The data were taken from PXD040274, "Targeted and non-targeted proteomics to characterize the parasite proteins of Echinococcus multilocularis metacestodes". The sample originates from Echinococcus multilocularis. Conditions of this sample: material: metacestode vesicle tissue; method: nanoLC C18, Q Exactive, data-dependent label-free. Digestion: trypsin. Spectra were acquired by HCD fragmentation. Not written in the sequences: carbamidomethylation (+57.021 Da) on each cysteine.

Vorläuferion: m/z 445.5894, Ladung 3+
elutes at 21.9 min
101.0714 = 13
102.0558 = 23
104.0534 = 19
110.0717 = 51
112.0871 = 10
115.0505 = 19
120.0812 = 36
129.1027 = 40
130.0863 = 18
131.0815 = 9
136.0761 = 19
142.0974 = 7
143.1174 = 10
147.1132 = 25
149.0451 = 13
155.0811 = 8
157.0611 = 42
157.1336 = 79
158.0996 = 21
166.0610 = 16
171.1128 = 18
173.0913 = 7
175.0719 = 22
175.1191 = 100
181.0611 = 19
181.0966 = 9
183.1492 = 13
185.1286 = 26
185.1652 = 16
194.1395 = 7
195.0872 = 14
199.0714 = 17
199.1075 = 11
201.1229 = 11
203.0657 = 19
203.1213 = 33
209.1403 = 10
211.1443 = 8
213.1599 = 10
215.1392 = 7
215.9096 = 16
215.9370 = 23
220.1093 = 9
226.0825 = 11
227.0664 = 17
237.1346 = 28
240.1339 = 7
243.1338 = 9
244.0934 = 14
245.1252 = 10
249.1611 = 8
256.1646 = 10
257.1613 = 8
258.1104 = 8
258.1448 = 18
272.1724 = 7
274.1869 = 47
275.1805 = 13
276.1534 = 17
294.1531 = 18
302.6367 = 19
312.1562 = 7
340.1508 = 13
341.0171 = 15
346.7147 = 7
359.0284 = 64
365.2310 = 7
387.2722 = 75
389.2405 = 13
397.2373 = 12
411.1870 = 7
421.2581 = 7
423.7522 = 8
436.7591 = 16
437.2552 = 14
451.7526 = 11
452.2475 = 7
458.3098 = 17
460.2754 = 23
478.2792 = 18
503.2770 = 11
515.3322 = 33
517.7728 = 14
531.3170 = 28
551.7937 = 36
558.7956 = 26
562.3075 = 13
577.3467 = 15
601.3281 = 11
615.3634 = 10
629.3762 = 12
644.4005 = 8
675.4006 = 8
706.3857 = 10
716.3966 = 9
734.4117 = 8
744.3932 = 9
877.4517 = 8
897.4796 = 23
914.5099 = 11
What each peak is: 102.0558 immonium E, 110.0717 immonium H, 112.0871 immonium R-NH3, 157.1336 a2, 175.1191 y1, 185.1286 b2, 194.1395 y3 2+, 257.1613 y2-NH3, 274.1869 y2, 387.2722 y3, 421.2581 b4, 458.3098 y4, 478.2792 b5, 515.3322 y5, 517.7728 y10-NH3 2+, 577.3467 b6, 629.3762 y6, 706.3857 b7, 877.4517 b9, 897.4796 y9-NH3, 914.5099 y9
Peptide: AIVHGVENGALVR
Probability correct: 99%
PTMs: none
Calculated mass: 1333.7466 Da
Precursor error: -0.2 ppm
Intensity explained: 33%
Source protein: Histone H1 gamma protein (EmuJ_000499100, U6HRD8)
Position in protein: 64-76
Neutral mass: 1333.746 Da
Order not fixed by the main ion series: A1-I2, V3-H4